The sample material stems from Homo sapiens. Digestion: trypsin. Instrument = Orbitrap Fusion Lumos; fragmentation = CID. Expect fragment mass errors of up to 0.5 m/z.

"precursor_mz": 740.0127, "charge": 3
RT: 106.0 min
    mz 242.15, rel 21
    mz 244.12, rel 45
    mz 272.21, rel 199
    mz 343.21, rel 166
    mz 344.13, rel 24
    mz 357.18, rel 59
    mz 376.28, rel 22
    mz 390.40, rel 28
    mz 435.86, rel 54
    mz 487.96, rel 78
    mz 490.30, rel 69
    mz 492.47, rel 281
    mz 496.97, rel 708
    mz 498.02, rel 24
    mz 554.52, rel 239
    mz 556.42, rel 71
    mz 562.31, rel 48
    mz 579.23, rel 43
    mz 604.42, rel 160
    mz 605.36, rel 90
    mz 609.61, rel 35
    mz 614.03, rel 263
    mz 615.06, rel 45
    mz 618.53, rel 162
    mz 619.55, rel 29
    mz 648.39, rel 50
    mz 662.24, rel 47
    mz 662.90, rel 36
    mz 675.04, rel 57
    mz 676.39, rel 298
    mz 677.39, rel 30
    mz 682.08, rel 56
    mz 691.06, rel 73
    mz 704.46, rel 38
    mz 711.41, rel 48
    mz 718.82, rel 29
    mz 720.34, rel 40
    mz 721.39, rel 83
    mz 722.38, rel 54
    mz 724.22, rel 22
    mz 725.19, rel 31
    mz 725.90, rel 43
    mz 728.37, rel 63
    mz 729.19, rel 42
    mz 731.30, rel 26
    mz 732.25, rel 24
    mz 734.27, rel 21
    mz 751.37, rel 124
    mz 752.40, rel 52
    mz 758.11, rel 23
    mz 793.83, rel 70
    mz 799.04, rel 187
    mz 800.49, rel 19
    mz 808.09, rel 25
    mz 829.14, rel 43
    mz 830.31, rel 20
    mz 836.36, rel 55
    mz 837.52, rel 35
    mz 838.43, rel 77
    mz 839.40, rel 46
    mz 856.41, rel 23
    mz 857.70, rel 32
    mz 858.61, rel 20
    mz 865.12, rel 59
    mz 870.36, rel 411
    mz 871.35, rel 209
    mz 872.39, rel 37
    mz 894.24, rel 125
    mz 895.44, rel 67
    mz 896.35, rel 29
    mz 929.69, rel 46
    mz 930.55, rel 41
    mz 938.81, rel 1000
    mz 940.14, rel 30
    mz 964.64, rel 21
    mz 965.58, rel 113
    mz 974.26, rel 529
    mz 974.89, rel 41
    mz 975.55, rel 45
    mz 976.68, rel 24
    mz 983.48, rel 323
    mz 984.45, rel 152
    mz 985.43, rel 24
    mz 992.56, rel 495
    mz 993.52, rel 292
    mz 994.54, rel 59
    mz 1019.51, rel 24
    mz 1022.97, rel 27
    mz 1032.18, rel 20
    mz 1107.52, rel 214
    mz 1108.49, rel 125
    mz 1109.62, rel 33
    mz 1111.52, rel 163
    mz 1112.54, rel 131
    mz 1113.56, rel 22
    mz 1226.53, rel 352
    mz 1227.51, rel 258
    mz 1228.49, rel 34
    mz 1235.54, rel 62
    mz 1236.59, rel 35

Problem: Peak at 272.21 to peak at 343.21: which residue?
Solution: The gap equals 71.00 and corresponds to alanine (A), which has a residue mass of 71.04.

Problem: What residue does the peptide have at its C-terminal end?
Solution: That is arginine (R).

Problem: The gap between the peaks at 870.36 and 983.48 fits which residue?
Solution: The distance between the peaks is 113.12, which fits the residue mass of leucine or isoleucine (L/I), 113.08.

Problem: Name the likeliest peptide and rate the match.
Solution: (+229.16)-AYDC(+57.02)MLQDPGSFNFAPR (99%)

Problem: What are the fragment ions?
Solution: 272.21 y2; 343.21 y3; 490.30 y4; 492.47 b6^2+; 496.97 y9^2+; 554.52 y10^2+; 579.23 b3; 604.42 y5; 614.03 b8^2+; 618.53 y11^2+; 721.39 b4-18; 751.37 y6; 752.40 y6 isotope; 799.04 b12-18^2+; 838.43 y7; 839.40 y7 isotope; 870.36 b5; 871.35 b5 isotope; 938.81 b14^2+; 974.26 b15^2+; 983.48 b6; 984.45 b6 isotope; 992.56 y9; 993.52 y9 isotope; 1107.52 y10; 1108.49 y10 isotope; 1111.52 b7; 1112.54 b7 isotope; 1226.53 b8; 1227.51 b8 isotope; 1235.54 y11; 1236.59 y11 isotope